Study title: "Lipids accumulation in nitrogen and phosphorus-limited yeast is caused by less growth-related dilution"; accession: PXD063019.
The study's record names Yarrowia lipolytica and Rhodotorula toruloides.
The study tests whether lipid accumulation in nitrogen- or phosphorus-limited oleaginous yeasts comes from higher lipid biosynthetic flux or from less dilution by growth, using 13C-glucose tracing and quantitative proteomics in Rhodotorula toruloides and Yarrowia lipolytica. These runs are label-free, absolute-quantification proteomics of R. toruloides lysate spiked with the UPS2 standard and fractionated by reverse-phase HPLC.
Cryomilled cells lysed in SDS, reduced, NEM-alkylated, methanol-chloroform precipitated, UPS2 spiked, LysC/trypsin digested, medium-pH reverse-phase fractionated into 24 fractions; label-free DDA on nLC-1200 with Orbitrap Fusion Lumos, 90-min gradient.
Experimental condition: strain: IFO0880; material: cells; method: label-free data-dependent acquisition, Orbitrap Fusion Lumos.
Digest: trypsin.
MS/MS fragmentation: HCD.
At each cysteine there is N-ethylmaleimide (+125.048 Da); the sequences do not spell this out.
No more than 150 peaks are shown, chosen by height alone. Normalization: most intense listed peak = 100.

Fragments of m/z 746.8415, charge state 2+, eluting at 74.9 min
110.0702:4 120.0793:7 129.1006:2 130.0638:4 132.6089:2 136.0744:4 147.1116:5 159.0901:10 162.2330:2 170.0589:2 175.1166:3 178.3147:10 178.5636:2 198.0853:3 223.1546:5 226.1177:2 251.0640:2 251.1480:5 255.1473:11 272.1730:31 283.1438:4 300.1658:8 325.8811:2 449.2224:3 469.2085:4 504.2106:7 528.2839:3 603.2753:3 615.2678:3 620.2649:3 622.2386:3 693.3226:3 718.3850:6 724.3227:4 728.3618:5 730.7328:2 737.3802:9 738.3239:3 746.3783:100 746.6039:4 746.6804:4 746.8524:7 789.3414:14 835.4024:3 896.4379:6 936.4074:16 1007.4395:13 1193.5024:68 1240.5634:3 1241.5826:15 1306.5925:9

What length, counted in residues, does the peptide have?
The peptide is 12 residues long.

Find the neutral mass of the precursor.
The m/z less the proton mass (1.00728), all multiplied by 2, is 1491.668 Da.

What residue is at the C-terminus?
Lysine, K.

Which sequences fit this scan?
WLGEAFGEVCEK 0.99

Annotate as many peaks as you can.
y10	1193.5024
a2	272.1730
y7	936.4074
y6	789.3414
y8	1007.4395
W immonium	159.0901
y11	1306.5925
b2	300.1658
y3	504.2106
F immonium	120.0793
y1	147.1116
precursor-NH3^2	738.3239
y4	603.2753
y1-H2O	129.1006

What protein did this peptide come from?
Signal peptidase complex subunit 2 (RHTO0S_20e01794g, A0A061BHG0, Rhodotorula toruloides), residues 246 to 257; it is shared, with other genes numbering 2.